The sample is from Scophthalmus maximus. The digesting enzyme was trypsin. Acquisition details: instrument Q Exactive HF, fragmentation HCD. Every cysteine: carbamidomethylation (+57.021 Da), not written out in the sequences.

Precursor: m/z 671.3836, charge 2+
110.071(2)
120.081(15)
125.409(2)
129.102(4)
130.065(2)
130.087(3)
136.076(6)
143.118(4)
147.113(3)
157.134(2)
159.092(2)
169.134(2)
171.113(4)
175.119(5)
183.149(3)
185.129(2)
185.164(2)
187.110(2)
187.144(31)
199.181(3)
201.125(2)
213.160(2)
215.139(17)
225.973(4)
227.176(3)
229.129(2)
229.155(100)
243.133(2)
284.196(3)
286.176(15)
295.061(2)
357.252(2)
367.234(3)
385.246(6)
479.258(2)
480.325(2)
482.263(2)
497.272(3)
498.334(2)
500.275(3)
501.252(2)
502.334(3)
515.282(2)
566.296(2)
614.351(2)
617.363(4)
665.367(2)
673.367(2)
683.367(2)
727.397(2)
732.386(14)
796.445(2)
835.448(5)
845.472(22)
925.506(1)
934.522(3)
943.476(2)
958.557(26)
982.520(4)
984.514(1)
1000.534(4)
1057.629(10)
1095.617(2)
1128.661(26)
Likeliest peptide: LGGTSVVSLEGLPI (confidence 90%)
PTMs: none
Chemical formula: C60H104N14O20
Monoisotopic mass: 1340.7551 Da
Precursor mass error: -1.9 ppm
Cleavages seen: 5 of 13
From protein: Cofilin 1 (cfl1, A0A8D3B268)
Position in protein: 175-188
Matched peaks:
y2	229.16
b2	171.11
b6	515.28
b7	614.35
b11	1000.53
b6-H2O	497.27
b8-H2O	683.37
b10-H2O	925.51
b11-H2O	982.52
a2	143.12
internal SVV	286.18